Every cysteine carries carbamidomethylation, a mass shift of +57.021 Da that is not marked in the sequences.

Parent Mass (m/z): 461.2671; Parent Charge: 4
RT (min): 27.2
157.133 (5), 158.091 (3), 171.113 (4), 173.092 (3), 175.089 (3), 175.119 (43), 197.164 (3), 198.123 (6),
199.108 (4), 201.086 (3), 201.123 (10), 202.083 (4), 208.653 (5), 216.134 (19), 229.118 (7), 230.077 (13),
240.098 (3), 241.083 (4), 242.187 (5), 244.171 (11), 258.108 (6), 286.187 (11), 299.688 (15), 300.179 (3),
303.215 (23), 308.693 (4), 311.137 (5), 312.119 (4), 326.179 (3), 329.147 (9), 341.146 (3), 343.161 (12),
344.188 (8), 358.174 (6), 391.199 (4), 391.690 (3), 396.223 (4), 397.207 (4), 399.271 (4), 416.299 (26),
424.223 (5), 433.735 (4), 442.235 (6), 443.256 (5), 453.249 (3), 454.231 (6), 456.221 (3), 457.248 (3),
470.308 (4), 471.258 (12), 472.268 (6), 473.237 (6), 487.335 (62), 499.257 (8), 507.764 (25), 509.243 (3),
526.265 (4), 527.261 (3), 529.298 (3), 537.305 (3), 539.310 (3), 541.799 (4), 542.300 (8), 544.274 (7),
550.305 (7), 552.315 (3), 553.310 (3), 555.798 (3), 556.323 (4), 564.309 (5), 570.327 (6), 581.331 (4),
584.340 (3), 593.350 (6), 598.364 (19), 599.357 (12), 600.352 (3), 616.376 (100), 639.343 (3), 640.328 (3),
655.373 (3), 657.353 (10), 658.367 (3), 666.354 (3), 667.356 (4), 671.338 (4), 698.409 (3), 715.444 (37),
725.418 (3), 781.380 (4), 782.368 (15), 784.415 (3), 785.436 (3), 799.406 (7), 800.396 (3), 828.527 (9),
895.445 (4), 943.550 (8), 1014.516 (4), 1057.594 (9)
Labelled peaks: 175.119 y1, 303.215 y2, 416.299 y3, 208.653 y3^2, 487.335 y4, 244.171 y4^2, 616.376 y5, 308.693 y5^2, 715.444 y6, 828.527 y7, 943.550 y8, 1057.594 y9, 529.298 y9^2, 593.350 y10^2, 216.134 b2, 344.188 b3, 473.237 b4, 544.274 b5, 657.353 b6, 785.436 b7, 1014.516 b9, 507.764 b9^2, 564.309 b10^2, 158.091 y1-NH3, 286.187 y2-NH3, 399.271 y3-NH3, 470.308 y4-NH3, 598.364 y5-H2O, 599.357 y5-NH3, 299.688 y5-H2O^2, 300.179 y5-NH3^2, 698.409 y6-NH3, 584.340 y10-H2O^2, 198.123 b2-H2O, 199.108 b2-NH3, 326.179 b3-H2O, 526.265 b5-H2O, 639.343 b6-H2O, 640.328 b6-NH3, 499.257 b9-NH3^2, 555.798 b10-NH3^2, 173.092 internal EA-CO, 201.086 internal EA, 201.123 internal DL-CO, 202.083 internal ND-CO, 229.118 internal DL, 230.077 internal ND, 240.098 internal QE-H2O, 242.187 internal LK, 258.108 internal QE, 311.137 internal QEA-H2O, 329.147 internal QEA, 343.161 internal NDL, 358.174 internal KND, 471.258 internal LKND
Leading candidate: SKQEALKNDLVEALKR
Est. probability: 99%
Mods: none
Molecular formula: C79H140N24O26
Matched intensity: 77%
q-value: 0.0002
Neutral mass: 1841.039 Da

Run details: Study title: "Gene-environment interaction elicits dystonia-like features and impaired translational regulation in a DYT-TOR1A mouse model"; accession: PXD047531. Derived from Mus musculus. Experimental condition: material: cerebral cortex; treatment: naive (no nerve injury); fraction: 5. The proteins were cleaved with trypsin. Instrument: Orbitrap Fusion (fragmentation by HCD).